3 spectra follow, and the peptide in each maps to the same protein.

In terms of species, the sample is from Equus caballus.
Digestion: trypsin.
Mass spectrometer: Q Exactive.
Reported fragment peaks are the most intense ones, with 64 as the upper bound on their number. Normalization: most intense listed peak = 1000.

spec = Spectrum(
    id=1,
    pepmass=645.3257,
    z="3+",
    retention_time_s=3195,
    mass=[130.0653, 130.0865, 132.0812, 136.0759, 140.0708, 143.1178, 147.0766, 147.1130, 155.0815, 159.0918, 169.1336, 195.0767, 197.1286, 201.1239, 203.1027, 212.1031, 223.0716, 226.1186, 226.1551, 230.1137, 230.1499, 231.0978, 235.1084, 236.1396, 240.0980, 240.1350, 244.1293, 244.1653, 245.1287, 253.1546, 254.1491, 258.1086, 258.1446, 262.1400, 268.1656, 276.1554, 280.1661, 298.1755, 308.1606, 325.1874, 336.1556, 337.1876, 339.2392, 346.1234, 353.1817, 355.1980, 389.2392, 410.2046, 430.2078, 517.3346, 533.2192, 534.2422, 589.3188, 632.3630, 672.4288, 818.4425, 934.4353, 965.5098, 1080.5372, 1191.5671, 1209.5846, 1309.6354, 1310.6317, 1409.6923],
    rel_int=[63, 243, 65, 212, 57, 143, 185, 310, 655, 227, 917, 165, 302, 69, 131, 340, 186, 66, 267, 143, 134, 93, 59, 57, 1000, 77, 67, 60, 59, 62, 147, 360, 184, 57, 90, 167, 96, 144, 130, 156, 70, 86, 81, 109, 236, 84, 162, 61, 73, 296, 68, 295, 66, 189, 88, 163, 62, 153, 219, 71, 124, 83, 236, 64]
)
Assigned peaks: 130.0865 = y1-17, 147.1130 = y1, 155.0815 = GP internal, 159.0918 = imm W, 169.1336 = PV-28 internal, 197.1286 = PV internal, 201.1239 = VT internal, 203.1027 = TQ[Deamidated]-28 internal, 230.1137 = a2, 231.0978 = TQ[Deamidated] internal, 240.0980 = b2-18, 244.1293 = DK internal, 254.1491 = GPV internal, 258.1086 = b2, 258.1446 = y2-18, 268.1656 = LGP internal, 276.1554 = y2, 280.1661 = PVT-18 internal, 298.1755 = PVT internal, 346.1234 = TQ[Deamidated]D internal, 353.1817 = b3-18, 355.1980 = GPVT internal, 389.2392 = y3, 410.2046 = b4-18, 430.2078 = WDK internal, 517.3346 = y4, 632.3630 = y5, 818.4425 = y6, 965.5098 = y7, 1080.5372 = y8, 1191.5671 = y9-18, 1209.5846 = y9, 1310.6317 = y10, 1409.6923 = y11
Possible identities:
  EQLGPVTQ[Deamidated]DFWDKLEK (fairly high)

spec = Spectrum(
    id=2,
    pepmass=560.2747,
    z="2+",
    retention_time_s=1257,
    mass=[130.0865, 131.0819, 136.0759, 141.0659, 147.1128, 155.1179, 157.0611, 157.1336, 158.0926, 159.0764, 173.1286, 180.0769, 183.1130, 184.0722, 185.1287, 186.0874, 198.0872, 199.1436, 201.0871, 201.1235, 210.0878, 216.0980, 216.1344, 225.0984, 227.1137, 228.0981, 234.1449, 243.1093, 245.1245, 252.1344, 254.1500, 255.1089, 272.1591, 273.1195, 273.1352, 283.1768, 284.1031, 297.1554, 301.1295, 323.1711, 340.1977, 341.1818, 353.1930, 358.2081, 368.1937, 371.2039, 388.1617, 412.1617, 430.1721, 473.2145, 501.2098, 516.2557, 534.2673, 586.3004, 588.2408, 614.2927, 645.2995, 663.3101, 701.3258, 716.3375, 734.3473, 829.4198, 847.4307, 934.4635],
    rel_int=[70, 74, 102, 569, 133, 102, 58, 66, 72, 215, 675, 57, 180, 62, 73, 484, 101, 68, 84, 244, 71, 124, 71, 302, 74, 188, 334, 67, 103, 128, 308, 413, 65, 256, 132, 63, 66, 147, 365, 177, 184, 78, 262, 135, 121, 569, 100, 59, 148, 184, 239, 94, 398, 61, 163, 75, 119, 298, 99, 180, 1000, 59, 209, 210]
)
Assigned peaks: 130.0865 = y1-17, 131.0819 = AS-28 internal, 136.0759 = imm Y, 141.0659 = AS-18 internal, 147.1128 = y1, 157.1336 = LA-28 internal, 158.0926 = a3, 159.0764 = AS internal, 173.1286 = SL-28 internal, 183.1130 = SL-18 internal, 185.1287 = LA internal, 186.0874 = b3, 198.0872 = GAS-18 internal, 201.0871 = AE internal, 201.1235 = SL internal, 216.0980 = GAS internal, 216.1344 = y2-18, 225.0984 = HS internal, 234.1449 = y2, 245.1245 = a4, 254.1500 = ASL-18 internal, 255.1089 = b4-18, 272.1591 = ASL internal, 273.1195 = b4, 273.1352 = YH-28 internal, 301.1295 = YH internal, 353.1930 = y3-18, 368.1937 = b5-18, 371.2039 = y3, 388.1617 = YHS internal, 412.1617 = EYH-18 internal, 430.1721 = EYH internal, 501.2098 = AEYH internal, 516.2557 = y4-18, 534.2673 = y4, 645.2995 = y5-18, 663.3101 = y5, 716.3375 = y6-18, 734.3473 = y6, 829.4198 = y7-18, 847.4307 = y7, 934.4635 = y8
Possible identities:
  GGASLAEYHSK (high)

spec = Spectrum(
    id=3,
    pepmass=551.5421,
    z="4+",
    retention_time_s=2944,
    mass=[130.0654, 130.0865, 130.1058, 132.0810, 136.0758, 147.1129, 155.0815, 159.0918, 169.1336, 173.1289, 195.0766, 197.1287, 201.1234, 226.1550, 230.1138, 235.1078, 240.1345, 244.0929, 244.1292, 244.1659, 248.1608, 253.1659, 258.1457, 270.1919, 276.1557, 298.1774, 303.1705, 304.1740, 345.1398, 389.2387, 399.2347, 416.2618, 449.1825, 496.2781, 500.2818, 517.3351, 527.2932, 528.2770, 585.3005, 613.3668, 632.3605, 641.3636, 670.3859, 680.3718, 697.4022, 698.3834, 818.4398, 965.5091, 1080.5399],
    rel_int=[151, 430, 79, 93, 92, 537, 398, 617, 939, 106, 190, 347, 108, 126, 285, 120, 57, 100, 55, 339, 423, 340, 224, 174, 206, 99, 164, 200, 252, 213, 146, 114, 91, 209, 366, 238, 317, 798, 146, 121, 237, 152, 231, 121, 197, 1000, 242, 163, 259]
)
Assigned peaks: 130.0865 = y1-17, 147.1129 = y1, 155.0815 = GP internal, 159.0918 = imm W, 169.1336 = PV-28 internal, 173.1289 = VT-28 internal, 197.1287 = PV internal, 201.1234 = VT internal, 230.1138 = TQ internal, 244.0929 = QD internal, 244.1292 = DK internal, 253.1659 = b2-17, 258.1457 = y2-18, 270.1919 = b2, 276.1557 = y2, 298.1774 = PVT internal, 345.1398 = TQD internal, 389.2387 = y3, 399.2347 = b3, 449.1825 = DFW internal, 500.2818 = a4, 517.3351 = y4, 528.2770 = b4, 613.3668 = a5, 632.3605 = y5, 641.3636 = b5, 670.3859 = a6, 680.3718 = b6-18, 698.3834 = b6, 818.4398 = y6, 965.5091 = y7, 1080.5399 = y8
Possible identities:
  LREQ[Deamidated]LGPVTQDFWDKLEK (fairly high)

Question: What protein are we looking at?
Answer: Apolipoprotein A-I (APOA1, A0A9L0RR06).

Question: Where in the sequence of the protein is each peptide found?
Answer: LREQLGPVTQDFWDKLEK (83-100), EQLGPVTQDFWDKLEK (85-100), GGASLAEYHSK (193-203).

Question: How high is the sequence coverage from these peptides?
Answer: 12% coverage, from 29 of 251 residues.